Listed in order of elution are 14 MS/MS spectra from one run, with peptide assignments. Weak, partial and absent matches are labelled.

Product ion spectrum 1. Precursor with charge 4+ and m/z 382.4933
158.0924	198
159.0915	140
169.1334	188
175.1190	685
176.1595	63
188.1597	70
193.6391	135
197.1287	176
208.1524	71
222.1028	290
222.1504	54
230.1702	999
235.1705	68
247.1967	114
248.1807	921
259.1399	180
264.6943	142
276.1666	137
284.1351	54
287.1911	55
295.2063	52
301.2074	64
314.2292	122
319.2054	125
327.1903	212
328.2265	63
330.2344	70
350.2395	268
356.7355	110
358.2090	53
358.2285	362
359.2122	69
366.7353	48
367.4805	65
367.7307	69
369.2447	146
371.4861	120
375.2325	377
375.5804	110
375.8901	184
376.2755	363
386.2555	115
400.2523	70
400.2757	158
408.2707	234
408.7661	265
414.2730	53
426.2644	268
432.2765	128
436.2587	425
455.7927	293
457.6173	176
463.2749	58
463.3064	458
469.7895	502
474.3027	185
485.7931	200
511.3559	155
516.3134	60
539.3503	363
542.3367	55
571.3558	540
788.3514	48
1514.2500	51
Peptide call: [+229.1629]-RGLVGSRPVVTR isolated at M+1
Estimated confidence: high, 99%
Peaks accounted for: 158.0924 = y1-NH3 | 175.1190 = y1 | 193.6391 = b1^2+ | 222.1504 = b2^2+ | 230.1702 = cleaved tag | 259.1399 = y2-NH3 | 276.1666 = y2 | 319.2054 = b7^3+ | 328.2265 = b4^2+ | 356.7355 = b5^2+ | 358.2090 = y3-NH3 | 375.2325 = y3 | 400.2523 = b6^2+ | 426.2644 = b2-NH3 | 436.2587 = y8^2+ | 469.7895 = b7-NH3^2+ | 474.3027 = y4 | 485.7931 = y9^2+ | 539.3503 = b3-NH3 | 542.3367 = y10^2+ | 571.3558 = y5

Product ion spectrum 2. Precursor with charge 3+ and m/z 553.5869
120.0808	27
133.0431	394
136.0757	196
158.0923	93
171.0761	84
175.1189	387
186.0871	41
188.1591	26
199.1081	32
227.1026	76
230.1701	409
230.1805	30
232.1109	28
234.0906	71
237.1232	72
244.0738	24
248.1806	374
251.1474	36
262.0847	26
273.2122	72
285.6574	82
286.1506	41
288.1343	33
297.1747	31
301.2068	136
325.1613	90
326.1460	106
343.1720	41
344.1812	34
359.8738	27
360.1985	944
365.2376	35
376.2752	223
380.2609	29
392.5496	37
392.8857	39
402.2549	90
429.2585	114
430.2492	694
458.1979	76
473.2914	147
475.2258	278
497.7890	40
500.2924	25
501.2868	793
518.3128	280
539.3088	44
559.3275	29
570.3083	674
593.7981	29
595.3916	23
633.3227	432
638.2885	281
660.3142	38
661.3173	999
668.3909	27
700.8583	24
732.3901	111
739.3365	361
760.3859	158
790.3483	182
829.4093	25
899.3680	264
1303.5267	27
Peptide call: [+229.1629]-AEAC[+57.0215]VC[+57.0215]TYN[+0.9840]GQR
Estimated confidence: high, 99%
Peaks accounted for: 133.0431 = imm. C(cam) | 136.0757 = imm. Y | 158.0923 = y1-NH3 | 175.1189 = y1 | 186.0871 = int GQ | 230.1701 = cleaved tag | 234.0906 = int C[+57.0215]T-CO | 244.0738 = int C[+57.0215]T-H2O | 262.0847 = int C[+57.0215]T | 273.2122 = a1 | 286.1506 = y2-NH3 | 301.2068 = b1 | 343.1720 = y3-NH3 | 360.1985 = y3 | 402.2549 = a2 | 430.2492 = b2 | 458.1979 = y4-NH3 | 473.2914 = a3 | 475.2258 = y4 | 501.2868 = b3 | 633.3227 = a4 | 638.2885 = y5 | 661.3173 = b4 | 732.3901 = a5 | 739.3365 = y6 | 760.3859 = b5 | 899.3680 = y7

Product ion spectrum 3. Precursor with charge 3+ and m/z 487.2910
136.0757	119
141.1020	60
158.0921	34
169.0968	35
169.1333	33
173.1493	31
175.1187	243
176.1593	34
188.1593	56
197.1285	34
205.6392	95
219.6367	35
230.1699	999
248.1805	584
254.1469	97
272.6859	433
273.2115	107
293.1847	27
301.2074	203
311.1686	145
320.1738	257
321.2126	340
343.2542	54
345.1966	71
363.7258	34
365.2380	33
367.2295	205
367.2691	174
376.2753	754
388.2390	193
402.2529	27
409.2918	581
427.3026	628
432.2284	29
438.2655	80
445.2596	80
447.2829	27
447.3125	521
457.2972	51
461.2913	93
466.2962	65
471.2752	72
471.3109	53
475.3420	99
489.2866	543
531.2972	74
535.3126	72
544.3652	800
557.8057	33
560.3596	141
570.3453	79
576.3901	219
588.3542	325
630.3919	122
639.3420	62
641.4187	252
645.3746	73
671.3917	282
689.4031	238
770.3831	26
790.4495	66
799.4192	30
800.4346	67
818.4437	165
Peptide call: [+229.1629]-AHSNMLTVK[+229.1629] isolated at M+1
Estimated confidence: high, 99%
Peaks accounted for: 219.6367 = b2^2+ | 230.1699 = cleaved tag | 254.1469 = b3-H2O^2+ | 273.2115 = a1 | 301.2074 = b1 | 311.1686 = b4-H2O^2+ | 320.1738 = b4^2+ | 376.2753 = y1 | 438.2655 = b2 | 475.3420 = y2 | 576.3901 = y3 | 639.3420 = b4 | 770.3831 = b5

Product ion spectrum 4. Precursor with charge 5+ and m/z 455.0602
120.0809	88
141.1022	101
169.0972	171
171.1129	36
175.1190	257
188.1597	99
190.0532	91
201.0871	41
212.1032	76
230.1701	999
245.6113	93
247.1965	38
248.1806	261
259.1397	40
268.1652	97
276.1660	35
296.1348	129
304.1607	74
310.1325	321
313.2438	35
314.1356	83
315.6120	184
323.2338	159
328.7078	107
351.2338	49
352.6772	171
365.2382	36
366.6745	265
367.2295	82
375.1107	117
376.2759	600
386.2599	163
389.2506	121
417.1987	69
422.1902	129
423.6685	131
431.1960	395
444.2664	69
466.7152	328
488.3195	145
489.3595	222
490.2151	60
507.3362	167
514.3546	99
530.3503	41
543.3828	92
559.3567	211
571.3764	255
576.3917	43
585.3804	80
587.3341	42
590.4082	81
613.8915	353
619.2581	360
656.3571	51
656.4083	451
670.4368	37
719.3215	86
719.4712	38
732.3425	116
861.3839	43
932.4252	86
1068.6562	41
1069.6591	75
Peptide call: HSHAGELEALGGVK[+229.1629]PAVLTR
Estimated confidence: high, 99%
Peaks accounted for: 141.1022 = int PA-CO | 169.0972 = int PA | 171.1129 = int LG | 175.1190 = y1 | 201.0871 = int EA | 230.1701 = cleaved tag | 245.6113 = b5^2+ | 259.1397 = y2-NH3 | 268.1652 = int PAV | 276.1660 = y2 | 296.1348 = int SHA | 310.1325 = b6^2+ | 328.7078 = y6^2+ | 366.6745 = b7^2+ | 389.2506 = y3 | 422.1902 = b8-H2O^2+ | 431.1960 = b8^2+ | 466.7152 = b9^2+ | 488.3195 = y4 | 490.2151 = b5 | 507.3362 = y7^2+ | 514.3546 = int GVK[+229.1629] | 559.3567 = y5 | 571.3764 = int GGVK[+229.1629] | 585.3804 = y9^2+ | 613.8915 = y10^2+ | 619.2581 = b6 | 656.4083 = y6 | 670.4368 = y11^2+ | 732.3425 = b7 | 861.3839 = b8 | 932.4252 = b9

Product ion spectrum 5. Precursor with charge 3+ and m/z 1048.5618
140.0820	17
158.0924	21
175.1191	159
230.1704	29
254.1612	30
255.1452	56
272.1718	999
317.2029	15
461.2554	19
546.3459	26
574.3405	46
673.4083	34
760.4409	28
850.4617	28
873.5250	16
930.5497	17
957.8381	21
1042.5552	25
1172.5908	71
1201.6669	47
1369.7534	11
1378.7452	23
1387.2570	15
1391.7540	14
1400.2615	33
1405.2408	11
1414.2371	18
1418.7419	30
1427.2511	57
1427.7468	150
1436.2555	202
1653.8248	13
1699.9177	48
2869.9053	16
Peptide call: [+229.1629]-SSGIVSLGVGDRNIDRTELQTITNDPR isolated at M+1
Estimated confidence: fairly high, 90%
Peaks accounted for: 158.0924 = y1-NH3 | 175.1191 = y1 | 230.1704 = cleaved tag | 254.1612 = y2-H2O | 255.1452 = y2-NH3 | 272.1718 = y2 | 317.2029 = b1 | 461.2554 = b3 | 546.3459 = a4 | 574.3405 = b4 | 673.4083 = b5 | 760.4409 = b6 | 850.4617 = b15^2+ | 873.5250 = b7 | 930.5497 = b8 | 1042.5552 = precursor-NH3^3+ | 1201.6669 = b11 | 1378.7452 = b24^2+ | 1427.2511 = b25-H2O^2+ | 1427.7468 = b25-NH3^2+ | 1436.2555 = b25^2+ | 1699.9177 = b15

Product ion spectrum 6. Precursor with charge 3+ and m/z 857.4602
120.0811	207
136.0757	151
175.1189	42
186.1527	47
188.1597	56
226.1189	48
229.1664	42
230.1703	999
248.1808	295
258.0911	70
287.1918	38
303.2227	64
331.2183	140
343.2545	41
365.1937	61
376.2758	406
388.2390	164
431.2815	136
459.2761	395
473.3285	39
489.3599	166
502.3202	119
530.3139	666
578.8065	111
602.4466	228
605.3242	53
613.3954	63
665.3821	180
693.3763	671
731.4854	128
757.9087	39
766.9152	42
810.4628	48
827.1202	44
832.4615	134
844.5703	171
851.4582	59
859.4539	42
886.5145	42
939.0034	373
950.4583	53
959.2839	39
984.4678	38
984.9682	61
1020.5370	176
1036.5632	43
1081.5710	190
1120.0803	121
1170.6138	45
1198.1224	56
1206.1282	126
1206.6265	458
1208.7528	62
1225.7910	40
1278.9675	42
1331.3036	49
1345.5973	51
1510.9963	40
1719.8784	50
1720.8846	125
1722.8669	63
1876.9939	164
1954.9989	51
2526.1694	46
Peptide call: [+229.1629]-TGAAYPC[+57.0215]FC[+57.0215]SPQRLELLK[+229.1629] isolated at M+1
Estimated confidence: high, 99%
Peaks accounted for: 120.0811 = imm. F | 136.0757 = imm. Y | 226.1189 = int PQ | 230.1703 = cleaved tag | 258.0911 = int PC[+57.0215] | 303.2227 = a1 | 331.2183 = b1 | 376.2758 = y1 | 388.2390 = b2 | 431.2815 = a3 | 459.2761 = b3 | 489.3599 = y2 | 502.3202 = a4 | 530.3139 = b4 | 602.4466 = y3 | 613.3954 = y8^2+ | 665.3821 = a5 | 693.3763 = b5 | 731.4854 = y4 | 810.4628 = y11^2+ | 844.5703 = y5 | 851.4582 = precursor-NH3^3+ | 939.0034 = y13^2+ | 950.4583 = b7 | 984.4678 = b15^2+ | 984.9682 = b15^2+ 13C | 1020.5370 = y14^2+ | 1120.0803 = y17^2+ | 1208.7528 = y8-NH3 | 1225.7910 = y8 | 1876.9939 = y13

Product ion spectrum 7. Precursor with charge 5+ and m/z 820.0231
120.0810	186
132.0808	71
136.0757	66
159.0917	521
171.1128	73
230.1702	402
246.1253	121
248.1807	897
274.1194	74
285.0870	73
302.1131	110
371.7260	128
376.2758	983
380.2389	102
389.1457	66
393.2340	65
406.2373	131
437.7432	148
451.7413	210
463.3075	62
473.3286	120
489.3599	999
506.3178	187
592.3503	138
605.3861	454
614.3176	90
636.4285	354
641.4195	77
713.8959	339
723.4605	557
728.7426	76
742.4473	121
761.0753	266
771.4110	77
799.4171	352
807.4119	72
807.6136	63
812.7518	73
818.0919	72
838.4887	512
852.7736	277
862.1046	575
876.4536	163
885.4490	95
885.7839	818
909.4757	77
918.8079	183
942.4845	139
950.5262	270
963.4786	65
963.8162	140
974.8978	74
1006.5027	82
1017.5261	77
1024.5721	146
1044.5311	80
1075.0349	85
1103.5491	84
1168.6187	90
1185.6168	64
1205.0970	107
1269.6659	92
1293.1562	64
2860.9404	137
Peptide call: [+229.1629]-YLVHC[+57.0215]LQSELNNYM[+15.9949]PAFLDDPEENSLQRPK[+229.1629] isolated at M+1
Estimated confidence: medium, 65%
Other candidates: [+229.1629]-YLVHC[+57.0215]LQSELN[+0.9840]NYM[+15.9949]PAFLDDPEENSLQRPK[+229.1629], very low, 10%; [+229.1629]-YLVHC[+57.0215]LQSELNNYMP[+15.9949]AFLDDPEENSLQRPK[+229.1629] isolated at M+1, very low, 5%; [+229.1629]-YLVHC[+57.0215]LQSELNN[+0.9840]YM[+15.9949]PAFLDDPEENSLQRPK[+229.1629], very low, 5%; none of these, very low, 15%
Peaks accounted for under the best match: 120.0810 = imm. F | 136.0757 = imm. Y | 230.1702 = cleaved tag | 371.7260 = b4^2+ | 376.2758 = y1 | 393.2340 = b1 | 451.7413 = b5^2+ | 473.3286 = y2 | 506.3178 = b2 | 605.3861 = b3 | 713.8959 = y10^2+ | 742.4473 = b4 | 771.4110 = y11^2+ | 876.4536 = y13-H2O^2+

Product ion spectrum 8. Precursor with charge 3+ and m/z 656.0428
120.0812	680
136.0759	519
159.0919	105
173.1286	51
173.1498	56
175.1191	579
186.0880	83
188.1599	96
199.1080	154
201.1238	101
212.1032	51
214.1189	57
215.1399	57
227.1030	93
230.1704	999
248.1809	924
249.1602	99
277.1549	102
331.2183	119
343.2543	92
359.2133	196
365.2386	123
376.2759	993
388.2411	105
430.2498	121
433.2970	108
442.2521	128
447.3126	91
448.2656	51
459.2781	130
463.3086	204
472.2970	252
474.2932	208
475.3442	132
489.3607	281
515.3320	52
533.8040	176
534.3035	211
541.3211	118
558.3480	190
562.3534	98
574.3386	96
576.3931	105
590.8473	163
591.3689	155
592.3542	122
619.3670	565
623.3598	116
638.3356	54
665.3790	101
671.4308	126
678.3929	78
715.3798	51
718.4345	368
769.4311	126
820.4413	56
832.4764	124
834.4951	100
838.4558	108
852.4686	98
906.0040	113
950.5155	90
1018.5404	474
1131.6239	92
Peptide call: [+229.1629]-ELFVNADLYIVAGRR isolated at M+1
Estimated confidence: high, 99%
Peaks accounted for: 120.0812 = imm. F | 136.0759 = imm. Y | 175.1191 = y1 | 186.0880 = int NA | 214.1189 = int VN | 230.1704 = cleaved tag | 249.1602 = int LY-CO | 277.1549 = int LY | 331.2183 = y2 | 359.2133 = b1 | 388.2411 = y3 | 442.2521 = y4-NH3 | 459.2781 = y4 | 472.2970 = b2 | 474.2932 = y8^2+ | 541.3211 = y5-NH3 | 558.3480 = y5 | 591.3689 = a3 | 619.3670 = b3 | 671.4308 = y6 | 718.4345 = b4 | 832.4764 = b5 | 834.4951 = y7 | 1018.5404 = b7 | 1131.6239 = b8

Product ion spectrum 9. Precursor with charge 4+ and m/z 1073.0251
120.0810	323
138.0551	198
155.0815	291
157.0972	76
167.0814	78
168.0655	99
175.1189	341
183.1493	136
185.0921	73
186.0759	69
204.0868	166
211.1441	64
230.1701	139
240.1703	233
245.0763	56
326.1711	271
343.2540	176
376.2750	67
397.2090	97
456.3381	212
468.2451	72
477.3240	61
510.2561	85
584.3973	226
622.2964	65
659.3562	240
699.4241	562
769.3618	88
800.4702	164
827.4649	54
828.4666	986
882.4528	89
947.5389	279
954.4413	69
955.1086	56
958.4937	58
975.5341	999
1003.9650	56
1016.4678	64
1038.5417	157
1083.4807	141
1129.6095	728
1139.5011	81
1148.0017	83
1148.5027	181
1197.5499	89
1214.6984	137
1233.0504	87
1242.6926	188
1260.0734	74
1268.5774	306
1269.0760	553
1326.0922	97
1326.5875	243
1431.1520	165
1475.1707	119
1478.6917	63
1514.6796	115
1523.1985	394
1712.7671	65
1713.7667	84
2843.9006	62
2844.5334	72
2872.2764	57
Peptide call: [+229.1629]-LLQDEFPGIPSPLDAAVEC[+57.0215]HRGEC[+57.0215]QAEGVLFFQGDR isolated at M+2
Estimated confidence: high, 99%
Peaks accounted for: 120.0810 = imm. F | 155.0815 = int PG | 157.0972 = int GV | 167.0814 = int PS-H2O | 175.1189 = y1 | 183.1493 = int IP-CO | 185.0921 = int PS | 211.1441 = int IP | 230.1701 = cleaved tag | 245.0763 = int DE | 326.1711 = int PLD | 343.2540 = b1 | 397.2090 = int PLDA | 456.3381 = b2 | 468.2451 = int PLDAA | 510.2561 = int PSPLD | 584.3973 = b3 | 622.2964 = y5 | 699.4241 = b4 | 769.3618 = y6 | 800.4702 = a5 | 828.4666 = b5 | 882.4528 = y7 | 947.5389 = a6 | 954.4413 = y25^3+ | 975.5341 = b6 | 1038.5417 = y9 | 1083.4807 = y18^2+ | 1129.6095 = b8 | 1139.5011 = y19-NH3^2+ | 1148.0017 = y19^2+ | 1148.5027 = y19^2+ 13C | 1197.5499 = y20^2+ | 1214.6984 = a9 | 1233.0504 = y21^2+ | 1242.6926 = b9 | 1260.0734 = y22-NH3^2+ | 1268.5774 = y22^2+ | 1269.0760 = y22^2+ 13C | 1326.0922 = y23^2+ | 1326.5875 = y23^2+ 13C | 1431.1520 = y25^2+ | 1514.6796 = y27-NH3^2+ | 1523.1985 = y27^2+ | 1712.7671 = y15 | 1713.7667 = y15 13C

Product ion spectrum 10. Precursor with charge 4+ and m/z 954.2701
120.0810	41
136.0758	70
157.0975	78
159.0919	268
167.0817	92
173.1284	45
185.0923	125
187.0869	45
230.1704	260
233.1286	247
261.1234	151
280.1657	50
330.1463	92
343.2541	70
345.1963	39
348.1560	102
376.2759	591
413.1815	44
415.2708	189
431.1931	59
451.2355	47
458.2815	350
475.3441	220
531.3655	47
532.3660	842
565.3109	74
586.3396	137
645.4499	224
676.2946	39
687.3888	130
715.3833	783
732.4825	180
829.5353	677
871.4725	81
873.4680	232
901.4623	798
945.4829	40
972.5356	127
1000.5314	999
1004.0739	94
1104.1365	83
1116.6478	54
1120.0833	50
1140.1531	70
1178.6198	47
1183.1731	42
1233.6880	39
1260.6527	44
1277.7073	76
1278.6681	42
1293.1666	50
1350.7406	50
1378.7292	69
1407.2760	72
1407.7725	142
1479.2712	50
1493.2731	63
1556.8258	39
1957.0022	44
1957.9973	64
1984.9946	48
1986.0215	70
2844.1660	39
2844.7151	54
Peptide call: [+229.1629]-LDQEWVPYSTSASLYIRPTFIGTEPSLGVK[+229.1629] isolated at M+1
Estimated confidence: high, 99%
Peaks accounted for: 120.0810 = imm. F | 136.0758 = imm. Y | 157.0975 = int GV | 159.0919 = imm. W | 167.0817 = int PS-H2O | 185.0923 = int PS | 230.1704 = cleaved tag | 233.1286 = int PY-CO | 261.1234 = int PY | 330.1463 = int PYS-H2O | 343.2541 = b1 | 348.1560 = int PYS | 376.2759 = y1 | 415.2708 = y6^2+ | 458.2815 = b2 | 475.3441 = y2 | 532.3660 = y3 | 586.3396 = b3 | 645.4499 = y4 | 687.3888 = a4 | 715.3833 = b4 | 732.4825 = y5 | 829.5353 = y6 | 873.4680 = a5 | 901.4623 = b5 | 972.5356 = a6 | 1000.5314 = b6 | 1004.0739 = y16^2+ | 1104.1365 = y18^2+ | 1116.6478 = y9 | 1120.0833 = b17^2+ | 1183.1731 = y20^2+ | 1233.6880 = y21^2+ | 1260.6527 = b8 | 1407.2760 = y24^2+ | 1407.7725 = y24^2+ 13C

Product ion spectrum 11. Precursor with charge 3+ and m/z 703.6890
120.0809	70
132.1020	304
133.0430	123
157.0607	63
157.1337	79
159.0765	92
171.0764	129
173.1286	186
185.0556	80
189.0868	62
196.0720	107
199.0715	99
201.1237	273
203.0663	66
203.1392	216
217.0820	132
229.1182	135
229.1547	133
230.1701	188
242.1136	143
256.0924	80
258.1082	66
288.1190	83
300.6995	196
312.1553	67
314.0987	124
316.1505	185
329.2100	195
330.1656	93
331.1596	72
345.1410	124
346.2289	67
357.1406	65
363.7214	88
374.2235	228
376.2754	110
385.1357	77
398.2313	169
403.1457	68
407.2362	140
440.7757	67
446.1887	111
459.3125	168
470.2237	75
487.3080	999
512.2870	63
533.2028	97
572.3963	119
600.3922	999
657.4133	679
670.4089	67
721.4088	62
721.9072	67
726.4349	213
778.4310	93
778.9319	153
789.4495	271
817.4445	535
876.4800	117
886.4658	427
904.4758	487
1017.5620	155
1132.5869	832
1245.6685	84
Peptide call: [+229.1629]-GSLLGC[+57.0215]SIDITSAADSEAI
Estimated confidence: high, 99%
Peaks accounted for: 132.1020 = y1 | 133.0430 = imm. C(cam) | 159.0765 = int SA | 171.0764 = int TS-H2O | 173.1286 = int SL-CO | 185.0556 = int DS-H2O | 189.0868 = int TS | 199.0715 = int SE-H2O | 201.1237 = int SL | 203.0663 = int DS | 203.1392 = y2 | 217.0820 = int SE | 229.1182 = int ID | 230.1701 = cleaved tag | 258.1082 = int AAD | 288.1190 = int SEA | 312.1553 = int DIT-H2O | 316.1505 = int SID | 330.1656 = int DIT | 331.1596 = int TSAA | 345.1410 = int SAAD | 346.2289 = a2 | 374.2235 = b2 | 403.1457 = int ADSE | 459.3125 = a3 | 487.3080 = b3 | 572.3963 = a4 | 600.3922 = b4 | 657.4133 = b5 | 789.4495 = a6 | 817.4445 = b6 | 876.4800 = a7 | 886.4658 = b7-H2O | 904.4758 = b7 | 1017.5620 = b8 | 1132.5869 = b9 | 1245.6685 = b10

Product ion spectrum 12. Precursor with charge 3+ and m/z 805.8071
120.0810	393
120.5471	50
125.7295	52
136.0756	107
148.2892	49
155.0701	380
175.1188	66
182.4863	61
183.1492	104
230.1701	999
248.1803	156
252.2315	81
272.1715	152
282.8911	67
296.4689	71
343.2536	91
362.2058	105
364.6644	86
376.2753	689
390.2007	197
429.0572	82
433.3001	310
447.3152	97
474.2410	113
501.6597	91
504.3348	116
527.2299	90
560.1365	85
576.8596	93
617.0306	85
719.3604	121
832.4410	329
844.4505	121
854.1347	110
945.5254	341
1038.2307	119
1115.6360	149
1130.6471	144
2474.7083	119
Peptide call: [+229.1629]-C[+57.0215]IESLIAVFQK[+229.1629]YAGK[+229.1629] isolated at M+1
Estimated confidence: high, 99%
Peaks accounted for: 120.0810 = imm. F | 136.0756 = imm. Y | 230.1701 = cleaved tag | 362.2058 = a1 | 376.2753 = y1 | 390.2007 = b1 | 433.3001 = y2 | 504.3348 = y3 | 576.8596 = y6^2+ | 719.3604 = b4 | 832.4410 = b5 | 945.5254 = b6 | 1115.6360 = b8

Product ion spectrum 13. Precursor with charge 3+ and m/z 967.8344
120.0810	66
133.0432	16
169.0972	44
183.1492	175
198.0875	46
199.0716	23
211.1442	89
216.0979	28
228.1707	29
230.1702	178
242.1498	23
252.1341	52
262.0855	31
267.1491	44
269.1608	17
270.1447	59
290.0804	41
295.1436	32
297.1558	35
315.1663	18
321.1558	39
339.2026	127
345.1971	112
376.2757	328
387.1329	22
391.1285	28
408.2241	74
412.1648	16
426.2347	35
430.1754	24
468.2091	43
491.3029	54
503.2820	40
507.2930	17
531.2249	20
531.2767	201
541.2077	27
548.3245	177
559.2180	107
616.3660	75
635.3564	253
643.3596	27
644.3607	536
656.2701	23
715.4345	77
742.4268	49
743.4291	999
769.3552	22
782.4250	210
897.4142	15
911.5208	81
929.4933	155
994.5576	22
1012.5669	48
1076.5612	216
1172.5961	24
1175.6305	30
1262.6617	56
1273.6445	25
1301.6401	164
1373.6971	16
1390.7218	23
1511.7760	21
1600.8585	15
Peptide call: [+229.1629]-DWLVPATC[+57.0215]EPIQSVFFFSGDK[+229.1629]
Estimated confidence: high, 99%
Peaks accounted for: 120.0810 = imm. F | 133.0432 = imm. C(cam) | 169.0972 = int PA | 183.1492 = int PI-CO | 198.0875 = int QS-H2O | 211.1442 = int PI | 216.0979 = int QS | 230.1702 = cleaved tag | 242.1498 = int IQ | 252.1341 = int PAT-H2O | 262.0855 = int TC[+57.0215] | 267.1491 = int FF-CO | 270.1447 = int PAT | 290.0804 = int C[+57.0215]E | 295.1436 = int FF | 297.1558 = int QSV-H2O | 315.1663 = int QSV | 339.2026 = int PIQ | 345.1971 = b1 | 376.2757 = y1 | 387.1329 = int C[+57.0215]EP | 391.1285 = int TC[+57.0215]E | 426.2347 = int PIQS | 430.1754 = int PATC[+57.0215] | 491.3029 = y2 | 503.2820 = a2 | 531.2767 = b2 | 548.3245 = y3 | 559.2180 = int PATC[+57.0215]E | 616.3660 = a3 | 635.3564 = y4 | 644.3607 = b3 | 656.2701 = int PATC[+57.0215]EP | 715.4345 = a4 | 743.4291 = b4 | 782.4250 = y5 | 911.5208 = b6 | 929.4933 = y6 | 994.5576 = b7-H2O | 1012.5669 = b7 | 1076.5612 = y7 | 1172.5961 = b8 | 1175.6305 = y8 | 1262.6617 = y9 | 1273.6445 = a9 | 1301.6401 = b9 | 1373.6971 = y10-NH3 | 1390.7218 = y10 | 1511.7760 = b11 | 1600.8585 = y12

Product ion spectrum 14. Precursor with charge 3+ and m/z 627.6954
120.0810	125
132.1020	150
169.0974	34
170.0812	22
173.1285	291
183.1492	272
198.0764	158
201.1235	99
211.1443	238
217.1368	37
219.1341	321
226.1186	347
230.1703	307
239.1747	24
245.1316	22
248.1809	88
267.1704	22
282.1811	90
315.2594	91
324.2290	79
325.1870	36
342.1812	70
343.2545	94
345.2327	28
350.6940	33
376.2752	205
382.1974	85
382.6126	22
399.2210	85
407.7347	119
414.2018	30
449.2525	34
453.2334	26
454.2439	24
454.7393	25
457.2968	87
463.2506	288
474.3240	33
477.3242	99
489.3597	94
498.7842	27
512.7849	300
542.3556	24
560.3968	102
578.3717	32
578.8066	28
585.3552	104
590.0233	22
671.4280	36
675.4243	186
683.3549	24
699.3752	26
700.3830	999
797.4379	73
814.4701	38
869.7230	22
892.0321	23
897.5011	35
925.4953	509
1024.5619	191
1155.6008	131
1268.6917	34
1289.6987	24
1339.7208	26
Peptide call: [+229.1629]-INQDPQVMLAPLISI
Estimated confidence: high, 99%
Peaks accounted for: 132.1020 = y1 | 169.0974 = int AP | 183.1492 = int PL-CO | 201.1235 = y2-H2O | 211.1443 = int PL | 217.1368 = int ML-CO | 219.1341 = y2 | 226.1186 = int PQ | 230.1703 = cleaved tag | 245.1316 = int ML | 282.1811 = int LAP | 315.2594 = a1 | 324.2290 = int PLI | 325.1870 = int PQV | 343.2545 = b1 | 457.2968 = b2 | 542.3556 = y5 | 585.3552 = b3 | 683.3549 = b4-NH3 | 700.3830 = b4 | 797.4379 = b5 | 897.5011 = a6 | 925.4953 = b6 | 1024.5619 = b7 | 1155.6008 = b8 | 1268.6917 = b9 | 1339.7208 = b10

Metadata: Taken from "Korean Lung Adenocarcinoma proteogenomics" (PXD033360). The sample derives from Homo sapiens. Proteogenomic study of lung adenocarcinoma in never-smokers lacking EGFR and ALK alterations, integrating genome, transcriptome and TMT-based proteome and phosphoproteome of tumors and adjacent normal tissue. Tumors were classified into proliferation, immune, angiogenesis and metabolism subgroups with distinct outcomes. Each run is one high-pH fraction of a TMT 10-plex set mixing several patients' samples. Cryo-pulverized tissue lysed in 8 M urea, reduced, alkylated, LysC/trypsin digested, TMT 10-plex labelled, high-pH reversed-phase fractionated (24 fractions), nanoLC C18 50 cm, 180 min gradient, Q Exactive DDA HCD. The sample: material: lung tissue; clinical group: never-smoker lung adenocarcinoma without EGFR or ALK alteration; extract: tryptic peptides, high-pH reversed-phase fraction, global proteome; fraction: 13. Digestion: trypsin. Setup: Q Exactive, HCD.